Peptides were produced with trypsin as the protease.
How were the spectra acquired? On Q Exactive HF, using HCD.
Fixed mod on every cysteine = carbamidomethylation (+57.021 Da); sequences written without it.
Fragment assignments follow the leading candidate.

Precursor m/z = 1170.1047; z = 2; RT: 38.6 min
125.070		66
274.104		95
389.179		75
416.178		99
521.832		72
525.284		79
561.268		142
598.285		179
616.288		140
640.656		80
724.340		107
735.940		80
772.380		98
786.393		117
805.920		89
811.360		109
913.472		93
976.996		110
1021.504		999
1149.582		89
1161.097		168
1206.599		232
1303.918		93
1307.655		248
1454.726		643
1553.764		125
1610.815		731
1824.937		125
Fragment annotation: y(6) at 561.27; y(7) +Y at 724.34; y(8) +S at 811.36; y(10) +PL at 1021.50; y(11) +K at 1149.58; y(12) +G at 1206.60; y(13) +T at 1307.66; y(14) +F at 1454.73; y(16) +GV at 1610.82; y(16)^2 at 805.92; y(18) +TI at 1824.94; y(19)^2 +Q at 977.00; b(6) at 616.29; b(8) +IG at 786.39; b(6)-H2O at 598.29; p-H2O^2 at 1161.10
Peptide matches:
1) LSGEQTIGVFTGKPLSYGGSQGR	99%
Modified residues: none; Calculated mass: 2338.1917 Da; Explained intensity: 80%; Neutral mass: 2338.195 Da; Residues the ladder does not order: L1-E4, P14-L15, G18-R23